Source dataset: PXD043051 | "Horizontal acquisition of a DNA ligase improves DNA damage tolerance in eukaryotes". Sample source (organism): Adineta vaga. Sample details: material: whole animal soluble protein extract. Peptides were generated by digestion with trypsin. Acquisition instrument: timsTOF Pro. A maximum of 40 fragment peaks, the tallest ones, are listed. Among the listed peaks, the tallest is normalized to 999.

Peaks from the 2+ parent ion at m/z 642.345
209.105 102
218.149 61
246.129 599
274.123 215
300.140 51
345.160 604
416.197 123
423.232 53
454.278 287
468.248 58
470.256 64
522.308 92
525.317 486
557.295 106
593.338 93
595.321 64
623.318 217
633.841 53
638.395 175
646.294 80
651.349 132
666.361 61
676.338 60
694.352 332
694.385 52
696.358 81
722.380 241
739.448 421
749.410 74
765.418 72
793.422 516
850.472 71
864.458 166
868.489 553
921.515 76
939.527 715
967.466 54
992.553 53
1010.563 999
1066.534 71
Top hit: C[+57.0215]LAAETIAHVAK, 0.99
Molecular formula: C55H94N16O17S; Theoretical neutral mass: 1282.6704 Da; Matched intensity: 69%; Backbone bonds with an ion: 9 of 11
Annotation: 209.105 internal AH, 218.149 y2, 246.129 a2, 274.123 b2, 345.160 b3, 416.197 b4, 454.278 y4, 525.317 y5, 638.395 y6, 646.294 b6, 739.448 y7, 850.472 y8-H2O, 868.489 y8, 921.515 y9-H2O, 939.527 y9, 967.466 b9, 992.553 y10-H2O, 1010.563 y10, 1066.534 b10